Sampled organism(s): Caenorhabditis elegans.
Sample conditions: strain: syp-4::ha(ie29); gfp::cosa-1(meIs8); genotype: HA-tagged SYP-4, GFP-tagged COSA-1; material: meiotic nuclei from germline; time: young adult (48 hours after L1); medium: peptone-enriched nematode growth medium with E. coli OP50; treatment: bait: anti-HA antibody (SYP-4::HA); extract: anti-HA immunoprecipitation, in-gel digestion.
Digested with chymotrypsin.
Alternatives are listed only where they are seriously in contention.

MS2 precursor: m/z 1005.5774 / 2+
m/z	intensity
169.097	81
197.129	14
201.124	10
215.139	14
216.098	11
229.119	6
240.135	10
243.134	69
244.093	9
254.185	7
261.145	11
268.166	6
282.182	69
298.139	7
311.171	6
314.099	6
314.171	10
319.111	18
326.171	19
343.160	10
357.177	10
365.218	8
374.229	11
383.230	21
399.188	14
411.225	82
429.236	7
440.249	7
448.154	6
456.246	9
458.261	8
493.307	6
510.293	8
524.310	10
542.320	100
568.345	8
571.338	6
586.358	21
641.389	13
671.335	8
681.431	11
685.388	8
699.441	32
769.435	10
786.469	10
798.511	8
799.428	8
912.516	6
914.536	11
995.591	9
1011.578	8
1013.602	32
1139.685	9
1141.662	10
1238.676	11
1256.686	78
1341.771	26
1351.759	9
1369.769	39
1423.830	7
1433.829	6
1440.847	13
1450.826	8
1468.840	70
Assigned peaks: 261.145 [y2] | 374.229 [y3] | 542.320 [y5] | 641.389 [y6] | 201.124 [b2] | 458.261 [b4] | 586.358 [b5] | 699.441 [b6] | 786.469 [b7] | 914.536 [b8] | 1013.602 [b9] | 1141.662 [b10] | 571.338 [b10++] | 1256.686 [b11] | 1369.769 [b12] | 685.388 [b12++] | 1468.840 [b13] | 243.134 [y2-H2O] | 524.310 [y5-H2O] | 440.249 [b4-H2O] | 568.345 [b5-H2O] | 681.431 [b6-H2O] | 995.591 [b9-H2O] | 1238.676 [b11-H2O] | 1351.759 [b12-H2O] | 1450.826 [b13-H2O] | 1341.771 [a12] | 1440.847 [a13] | 169.097 [internal-PA] | 197.129 [internal-VP] | 216.098 [internal-SQ] | 229.119 [internal-DI] | 244.093 [internal-QD] | 268.166 [internal-VPA] | 282.182 [internal-PAL] | 314.171 [internal-ALE] | 343.160 [internal-VQD] | 357.177 [internal-QDI] | 411.225 [internal-PALE] | 456.246 [internal-VQDI]
Candidate: LSEKKISQVQDIVPALEL
Conf.: confident
Competing matches: none in contention
Chemical formula: C90H156N22O29; Share of listed intensity explained: 81%; Cleavages seen: 13 of 17; Neutral mass: 2009.140 Da